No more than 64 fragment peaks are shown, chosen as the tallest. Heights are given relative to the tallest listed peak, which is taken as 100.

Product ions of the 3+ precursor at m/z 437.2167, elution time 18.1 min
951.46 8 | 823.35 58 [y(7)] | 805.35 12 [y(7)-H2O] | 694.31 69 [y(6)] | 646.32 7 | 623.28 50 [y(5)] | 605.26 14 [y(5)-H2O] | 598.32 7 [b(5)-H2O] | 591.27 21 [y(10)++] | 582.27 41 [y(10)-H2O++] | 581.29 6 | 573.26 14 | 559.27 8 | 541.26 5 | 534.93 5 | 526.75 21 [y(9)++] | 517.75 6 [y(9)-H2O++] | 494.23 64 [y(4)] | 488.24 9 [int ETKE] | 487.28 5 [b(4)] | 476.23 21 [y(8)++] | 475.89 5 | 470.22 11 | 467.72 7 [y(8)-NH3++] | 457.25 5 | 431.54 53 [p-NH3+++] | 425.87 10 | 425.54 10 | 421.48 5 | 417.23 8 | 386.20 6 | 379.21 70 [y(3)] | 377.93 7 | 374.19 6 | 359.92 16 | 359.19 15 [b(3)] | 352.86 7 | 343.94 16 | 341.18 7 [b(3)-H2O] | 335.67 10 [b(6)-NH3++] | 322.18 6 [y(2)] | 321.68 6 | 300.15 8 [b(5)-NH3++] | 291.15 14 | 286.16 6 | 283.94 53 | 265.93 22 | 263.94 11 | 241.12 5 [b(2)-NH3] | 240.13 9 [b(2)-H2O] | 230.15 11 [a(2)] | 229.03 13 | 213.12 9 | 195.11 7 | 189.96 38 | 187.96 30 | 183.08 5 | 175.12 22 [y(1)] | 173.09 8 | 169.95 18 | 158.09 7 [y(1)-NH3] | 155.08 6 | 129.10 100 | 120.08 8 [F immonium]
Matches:
1) KETKEAEDGFR | confident, 99%
PTMs: none
Formula: C55H88N16O21
Calculated monoisotopic mass: 1308.6310 Da
Explained intensity: 55%
Bonds covered: 10 of 10
Measured neutral mass: 1308.628 Da

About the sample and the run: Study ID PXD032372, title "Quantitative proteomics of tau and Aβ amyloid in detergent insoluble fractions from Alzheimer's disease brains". In terms of species, the sample is from Homo sapiens. Conditions of this sample: material: frontal cortex; clinical group: Alzheimer's disease. Digestion: Lys-N. Fragmentation was carried out by HCD, with Orbitrap Eclipse as the instrument.